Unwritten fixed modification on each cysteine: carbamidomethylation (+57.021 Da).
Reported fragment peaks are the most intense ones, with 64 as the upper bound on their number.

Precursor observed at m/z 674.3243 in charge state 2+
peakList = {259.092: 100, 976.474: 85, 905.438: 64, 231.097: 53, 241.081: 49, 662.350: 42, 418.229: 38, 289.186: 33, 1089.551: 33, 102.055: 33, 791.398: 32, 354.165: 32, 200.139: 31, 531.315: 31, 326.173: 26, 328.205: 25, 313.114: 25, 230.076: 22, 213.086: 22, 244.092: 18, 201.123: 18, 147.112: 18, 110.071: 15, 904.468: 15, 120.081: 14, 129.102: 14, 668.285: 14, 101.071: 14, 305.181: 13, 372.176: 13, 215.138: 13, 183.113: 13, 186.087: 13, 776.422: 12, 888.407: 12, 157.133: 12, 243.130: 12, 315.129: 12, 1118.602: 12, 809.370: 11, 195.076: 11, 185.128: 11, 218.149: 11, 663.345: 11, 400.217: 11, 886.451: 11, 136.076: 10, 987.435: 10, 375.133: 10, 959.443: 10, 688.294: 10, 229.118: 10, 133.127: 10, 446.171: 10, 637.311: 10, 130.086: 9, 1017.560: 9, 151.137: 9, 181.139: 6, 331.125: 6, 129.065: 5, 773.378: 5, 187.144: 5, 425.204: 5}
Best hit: EEIANEMIEAAK - 99%
Mods: none | Elemental formula: C56H94N14O22S | Monoisotopic mass: 1346.6388 Da | Precursor error: -3.5 ppm | Bond coverage: 10 of 11 | Source protein: Alanine--tRNA ligase, cytoplasmic (AARS1, P49588) | Residues: 653-664 | Organism: Homo sapiens | Order not fixed by the main ion series: none
Assignments: 102.055 is a1, 129.102 is y1-H2O, 130.086 is y1-NH3, 147.112 is y1, 157.133 is internal IA-CO, 185.128 is internal IA, 186.087 is internal AN, 200.139 is y2-H2O, 201.123 is y2-NH3, 218.149 is y2, 231.097 is a2, 241.081 is b2-H2O, 244.092 is internal NE, 259.092 is b2, 289.186 is y3, 315.129 is internal ANE, 354.165 is b3-H2O, 372.176 is b3, 375.133 is internal NEM, 400.217 is y4-H2O, 418.229 is y4, 425.204 is b4-H2O, 446.171 is internal ANEM, 531.315 is y5, 662.350 is y6, 668.285 is b6-H2O, 773.378 is y7-H2O, 791.398 is y7, 888.407 is y8-NH3, 905.438 is y8, 959.443 is y9-NH3, 976.474 is y9, 1089.551 is y10

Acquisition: Sample source (organism): Homo sapiens. Experimental condition: strain: HCA2-hTert; material: primary fibroblasts; genotype: wild type; treatment: heavy SILAC labeling (13C6 Arg, 13C6 Lys); time: 4 days of labeling; medium: SILAC MEM with 15% dialyzed FBS; setting: confluent quiescent culture; fraction: 2. Fragmentation was done with HCD.